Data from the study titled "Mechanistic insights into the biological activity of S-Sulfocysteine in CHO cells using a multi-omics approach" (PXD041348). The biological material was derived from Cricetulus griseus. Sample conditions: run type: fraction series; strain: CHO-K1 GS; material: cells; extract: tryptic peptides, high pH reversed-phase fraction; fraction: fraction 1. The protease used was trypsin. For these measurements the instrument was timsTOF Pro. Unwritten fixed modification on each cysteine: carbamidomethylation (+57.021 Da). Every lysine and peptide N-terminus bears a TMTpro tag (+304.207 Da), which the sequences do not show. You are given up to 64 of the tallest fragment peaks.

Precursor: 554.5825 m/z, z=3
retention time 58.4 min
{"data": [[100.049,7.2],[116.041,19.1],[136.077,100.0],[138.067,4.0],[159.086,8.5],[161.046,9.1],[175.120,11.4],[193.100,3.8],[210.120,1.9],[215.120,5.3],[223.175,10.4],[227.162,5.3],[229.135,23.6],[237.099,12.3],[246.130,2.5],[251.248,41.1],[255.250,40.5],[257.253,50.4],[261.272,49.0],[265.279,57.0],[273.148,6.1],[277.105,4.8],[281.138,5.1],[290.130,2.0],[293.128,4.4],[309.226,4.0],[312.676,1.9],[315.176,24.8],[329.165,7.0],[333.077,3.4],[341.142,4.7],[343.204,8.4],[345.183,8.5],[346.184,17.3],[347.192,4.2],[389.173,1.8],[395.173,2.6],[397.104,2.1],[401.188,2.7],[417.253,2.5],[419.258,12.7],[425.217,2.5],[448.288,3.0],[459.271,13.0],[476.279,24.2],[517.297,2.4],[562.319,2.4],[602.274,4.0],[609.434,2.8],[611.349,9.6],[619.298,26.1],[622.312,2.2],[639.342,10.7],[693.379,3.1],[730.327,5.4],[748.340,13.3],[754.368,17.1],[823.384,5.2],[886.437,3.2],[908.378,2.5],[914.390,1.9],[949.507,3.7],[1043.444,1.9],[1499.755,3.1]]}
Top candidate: NGYDCECLGGGR
How sure: 99%
Modified residues: only the fixed ones
Formula: C60[13C]7H105N19[15N]2O24S2
Calculated mass: 1660.7258 Da
Precursor mass error: -0.1 ppm
Explained intensity: 36%
Bond coverage: 9 of 11
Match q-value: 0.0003
Protein: 14 kDa phosphohistidine phosphatase (Phpt1, G3IHB0)
Location: 66-77
Species: Cricetulus griseus
Peaks accounted for: 175.120 (y1 +R); 346.184 (y4 +GGG); 459.271 (y5 +L); 619.298 (y6 +C); 748.340 (y7 +E); 908.378 (y8 +C); 419.258 (b1 +N); 476.279 (b2 +G); 639.342 (b3 +Y); 754.368 (b4 +D); 1043.444 (b6 +CE); 602.274 (y6-17); 730.327 (y7-18); 622.312 (b3-17); 448.288 (a2); 611.349 (a3); 136.077 (Y immonium)